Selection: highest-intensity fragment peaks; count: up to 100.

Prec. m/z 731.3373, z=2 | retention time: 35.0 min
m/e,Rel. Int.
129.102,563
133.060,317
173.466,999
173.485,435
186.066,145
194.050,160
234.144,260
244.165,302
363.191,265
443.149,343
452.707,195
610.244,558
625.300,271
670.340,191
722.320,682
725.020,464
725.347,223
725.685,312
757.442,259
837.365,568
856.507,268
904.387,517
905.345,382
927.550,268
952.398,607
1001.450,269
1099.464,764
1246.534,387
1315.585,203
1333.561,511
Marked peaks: 234.144 = y2+ +SK | 363.191 = y3+ +E | 610.244 = y5+ +SC(+57.02) | 837.365 = y7+ +NI | 952.398 = y8+ +D | 1099.464 = y9+ +F | 1246.534 = y10+ +F | 1333.561 = y11+ +S | 625.300 = b5+ | 129.102 = y1-H2O+ | 722.320 = precursor-H2O++
Best hit: KSFFDNISC(+57.02)ESK - confident, 99%
Modifications: carbamidomethylation on C9
Elemental formula: C63H96N16O22S
Calculated monoisotopic mass: 1460.6606 Da
Precursor mass error: -0.4 ppm
Explained intensity: 47%
Cleavages seen: 8 of 11
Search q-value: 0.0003
Protein: G2/M transition checkpoint protein Sum2 (sum2, B6K0S5)
Residues: 340-351
Precursor neutral mass: 1460.660 Da

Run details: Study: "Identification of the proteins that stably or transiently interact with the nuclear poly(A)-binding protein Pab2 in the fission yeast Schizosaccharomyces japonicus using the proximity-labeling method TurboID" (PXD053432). The sample was taken from Schizosaccharomyces japonicus. Cells lysed in RIPA buffer; biotinylated proteins captured on streptavidin beads, trypsin-digested, desalted on SOLAµ plates; label-free nanoLC-MS/MS (Easy-nLC 1200, 60-min C18 gradient) on Orbitrap Fusion; MaxQuant search. Conditions of this sample: material: vegetative cells; genotype: Pab2-TurboID fusion; treatment: bait: Pab2-TurboID proximity labeling; extract: streptavidin enrichment of biotinylated proteins. The protein sample was treated with trypsin for digestion. Instrument: Orbitrap Fusion; fragmentation: HCD.